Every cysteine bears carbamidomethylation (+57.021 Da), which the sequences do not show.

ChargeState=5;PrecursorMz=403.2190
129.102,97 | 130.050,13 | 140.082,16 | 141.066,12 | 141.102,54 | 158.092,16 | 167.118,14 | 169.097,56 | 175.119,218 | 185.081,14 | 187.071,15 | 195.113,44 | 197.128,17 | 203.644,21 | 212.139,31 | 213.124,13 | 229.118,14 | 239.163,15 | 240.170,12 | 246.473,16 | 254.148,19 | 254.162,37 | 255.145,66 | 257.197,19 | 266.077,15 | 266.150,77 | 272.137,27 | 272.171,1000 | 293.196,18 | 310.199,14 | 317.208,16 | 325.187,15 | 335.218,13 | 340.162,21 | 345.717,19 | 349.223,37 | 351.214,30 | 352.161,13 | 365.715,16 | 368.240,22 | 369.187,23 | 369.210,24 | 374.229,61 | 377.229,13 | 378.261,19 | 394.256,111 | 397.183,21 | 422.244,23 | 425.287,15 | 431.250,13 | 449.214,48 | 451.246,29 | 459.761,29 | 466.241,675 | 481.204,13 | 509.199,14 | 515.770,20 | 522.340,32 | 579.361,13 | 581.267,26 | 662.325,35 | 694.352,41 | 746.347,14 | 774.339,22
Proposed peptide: KKPPAPAGNGELDPPRDPR
Estimated confidence: 0.99
Modifications: none; Monoisotopic mass: 2011.0599 Da; Precursor error: -0.6 ppm; Order taken from the database: P3-A5, E11-D13, P14-D17
Assignments:
175.119: y1+
272.171: y2+
369.210: y6++
246.473: y6+++
257.197: b2+
129.102: b2++
522.340: b5+
310.199: b6++
345.717: b7++
374.229: b8++
431.250: b9++
459.761: b10++
158.092: y1-NH3+
254.162: y2-H2O+
255.145: y2-NH3+
369.187: y3-H2O+
240.170: b2-NH3+
365.715: b8-NH3++
422.244: b9-H2O++
451.246: b10-NH3++
515.770: b11-NH3++
141.102: internal PA-CO
167.118: internal PP-CO
169.097: internal PA
187.071: internal GE
195.113: internal PP
229.118: internal LD
266.150: internal PPA
272.137: internal RD
340.162: internal PAGN
351.214: internal PPR
397.183: internal PAGNG
466.241: internal DPPR

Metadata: Proteolysis: trypsin. The instrument used was Orbitrap Fusion.